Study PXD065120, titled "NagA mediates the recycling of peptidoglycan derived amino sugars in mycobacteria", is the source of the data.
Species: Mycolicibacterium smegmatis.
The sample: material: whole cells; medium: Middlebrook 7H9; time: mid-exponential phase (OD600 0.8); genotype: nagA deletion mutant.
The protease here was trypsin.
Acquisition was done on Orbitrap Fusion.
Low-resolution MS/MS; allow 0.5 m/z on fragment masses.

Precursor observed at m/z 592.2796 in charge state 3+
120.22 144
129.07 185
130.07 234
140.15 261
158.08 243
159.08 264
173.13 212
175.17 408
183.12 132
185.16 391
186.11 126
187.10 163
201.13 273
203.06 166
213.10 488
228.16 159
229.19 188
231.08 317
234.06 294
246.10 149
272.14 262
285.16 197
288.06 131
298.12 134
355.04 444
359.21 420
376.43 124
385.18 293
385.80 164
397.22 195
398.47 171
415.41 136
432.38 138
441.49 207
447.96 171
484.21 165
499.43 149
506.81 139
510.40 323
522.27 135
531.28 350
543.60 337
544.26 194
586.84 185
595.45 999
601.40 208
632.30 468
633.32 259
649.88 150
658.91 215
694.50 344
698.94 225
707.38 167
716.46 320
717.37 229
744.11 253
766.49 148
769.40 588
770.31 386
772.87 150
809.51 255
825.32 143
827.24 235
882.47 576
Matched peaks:
mz,ion
175.17,y(1) +R
246.10,y(2) +A
359.21,y(3) +L
531.28,y(5) +GD
632.30,y(6) +T
769.40,y(7) +H
385.18,y(7)^2+
882.47,y(8) +L
544.26,y(10)^2+ +GF
601.40,y(11)^2+ +D
658.91,y(12)^2+ +D
716.46,y(13)^2+ +D
772.87,y(14)^2+ +I
231.08,b(2) +ET
158.08,y(1)-NH3
228.16,y(2)-H2O
213.10,b(2)-H2O
203.06,a(2)
First choice: ETIDDDGFLHTGDLAR
Confidence: almost certain
Elemental formula: C75H115N21O29
Share of listed intensity explained: 35%
Backbone bonds with an ion: 12 of 15
Species: Mycolicibacterium smegmatis